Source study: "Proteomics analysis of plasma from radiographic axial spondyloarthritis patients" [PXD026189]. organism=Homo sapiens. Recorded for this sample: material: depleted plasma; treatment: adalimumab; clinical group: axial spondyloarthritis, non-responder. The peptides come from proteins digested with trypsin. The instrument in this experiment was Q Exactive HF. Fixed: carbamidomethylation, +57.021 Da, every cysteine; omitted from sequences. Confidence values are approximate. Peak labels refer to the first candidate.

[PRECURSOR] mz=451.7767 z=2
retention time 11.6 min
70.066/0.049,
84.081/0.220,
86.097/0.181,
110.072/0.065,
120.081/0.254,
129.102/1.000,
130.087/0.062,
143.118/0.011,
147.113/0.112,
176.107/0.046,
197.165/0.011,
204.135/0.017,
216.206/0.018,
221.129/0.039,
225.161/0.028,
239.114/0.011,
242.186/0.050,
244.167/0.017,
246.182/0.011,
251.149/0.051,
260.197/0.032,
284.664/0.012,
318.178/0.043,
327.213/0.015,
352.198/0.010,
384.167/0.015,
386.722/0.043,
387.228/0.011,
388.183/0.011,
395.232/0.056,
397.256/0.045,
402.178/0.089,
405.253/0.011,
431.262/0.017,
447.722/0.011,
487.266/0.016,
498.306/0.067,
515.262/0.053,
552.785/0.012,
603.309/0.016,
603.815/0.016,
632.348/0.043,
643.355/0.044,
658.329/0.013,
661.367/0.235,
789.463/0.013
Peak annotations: K-NH3 immonium 84.081, L/I immonium 86.097, H immonium 110.072, y1-H2O 129.102, y1-NH3 130.087, y1 147.113, b2-NH3 225.161, b2 242.186, y2 260.197, internal THL 352.198, internal YTH-H2O 384.167, y6-NH3^2+ 386.722, y6^2+ 395.232, y3 397.256, internal YTH 402.178, b3 405.253, y4 498.306, internal YTHL 515.262, b5 643.355, y5 661.367, y6 789.463
Top hit: LKYTHLK
Confidence in the match: high
Theoretical neutral mass: 901.5385 Da
Bond coverage: 6 of 6
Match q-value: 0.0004
Protein: Selenoprotein P (SELENOP, P49908)
Position in protein: 98-104
Protein's organism: Homo sapiens
Order not shown by the fragments: none